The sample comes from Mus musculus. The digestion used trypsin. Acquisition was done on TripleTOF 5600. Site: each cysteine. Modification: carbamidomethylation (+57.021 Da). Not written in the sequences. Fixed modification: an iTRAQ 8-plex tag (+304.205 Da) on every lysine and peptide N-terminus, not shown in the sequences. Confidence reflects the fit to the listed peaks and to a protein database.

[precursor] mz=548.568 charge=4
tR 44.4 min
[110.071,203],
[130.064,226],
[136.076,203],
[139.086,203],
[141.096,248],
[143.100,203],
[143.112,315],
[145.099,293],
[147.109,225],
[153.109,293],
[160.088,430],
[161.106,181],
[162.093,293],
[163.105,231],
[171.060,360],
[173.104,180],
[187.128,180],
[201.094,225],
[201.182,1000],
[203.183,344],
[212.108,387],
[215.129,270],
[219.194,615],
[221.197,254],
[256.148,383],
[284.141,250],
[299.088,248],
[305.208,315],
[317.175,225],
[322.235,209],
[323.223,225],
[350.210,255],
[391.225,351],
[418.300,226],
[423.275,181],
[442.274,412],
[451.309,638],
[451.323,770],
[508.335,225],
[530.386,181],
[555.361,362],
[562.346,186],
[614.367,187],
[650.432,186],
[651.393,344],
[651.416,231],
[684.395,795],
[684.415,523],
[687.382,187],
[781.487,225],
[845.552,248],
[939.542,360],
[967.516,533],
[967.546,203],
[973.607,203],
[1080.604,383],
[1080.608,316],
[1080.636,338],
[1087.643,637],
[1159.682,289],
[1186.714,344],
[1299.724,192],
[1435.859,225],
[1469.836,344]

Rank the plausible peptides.
HLEPWLFAIEAEK
Certainty: high

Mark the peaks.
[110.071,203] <H immonium>,
[130.064,226] <unknown>,
[136.076,203] <unknown>,
[139.086,203] <unknown>,
[141.096,248] <unknown>,
[143.100,203] <unknown>,
[143.112,315] <unknown>,
[145.099,293] <unknown>,
[147.109,225] <unknown>,
[153.109,293] <unknown>,
[160.088,430] <unknown>,
[161.106,181] <unknown>,
[162.093,293] <unknown>,
[163.105,231] <unknown>,
[171.060,360] <unknown>,
[173.104,180] <unknown>,
[187.128,180] <unknown>,
[201.094,225] <unknown>,
[201.182,1000] <unknown>,
[203.183,344] <unknown>,
[212.108,387] <unknown>,
[215.129,270] <unknown>,
[219.194,615] <unknown>,
[221.197,254] <unknown>,
[256.148,383] <unknown>,
[284.141,250] <unknown>,
[299.088,248] <unknown>,
[305.208,315] <tag ion>,
[317.175,225] <unknown>,
[322.235,209] <unknown>,
[323.223,225] <unknown>,
[350.210,255] <unknown>,
[391.225,351] <b4^2+>,
[418.300,226] <unknown>,
[423.275,181] <unknown>,
[442.274,412] <b1>,
[451.309,638] <unknown>,
[451.323,770] <y1>,
[508.335,225] <unknown>,
[530.386,181] <unknown>,
[555.361,362] <b2>,
[562.346,186] <y2-18>,
[614.367,187] <unknown>,
[650.432,186] <unknown>,
[651.393,344] <y3>,
[651.416,231] <unknown>,
[684.395,795] <b3>,
[684.415,523] <unknown>,
[687.382,187] <unknown>,
[781.487,225] <unknown>,
[845.552,248] <unknown>,
[939.542,360] <unknown>,
[967.516,533] <b5>,
[967.546,203] <unknown>,
[973.607,203] <unknown>,
[1080.604,383] <unknown>,
[1080.608,316] <b6>,
[1080.636,338] <unknown>,
[1087.643,637] <unknown>,
[1159.682,289] <unknown>,
[1186.714,344] <unknown>,
[1299.724,192] <unknown>,
[1435.859,225] <unknown>,
[1469.836,344] <unknown>

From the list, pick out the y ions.
y1 and y3.

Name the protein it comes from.
Nuclear exosome regulator NRDE2 (Nrde2, Q80XC6), residues 1038 to 1050.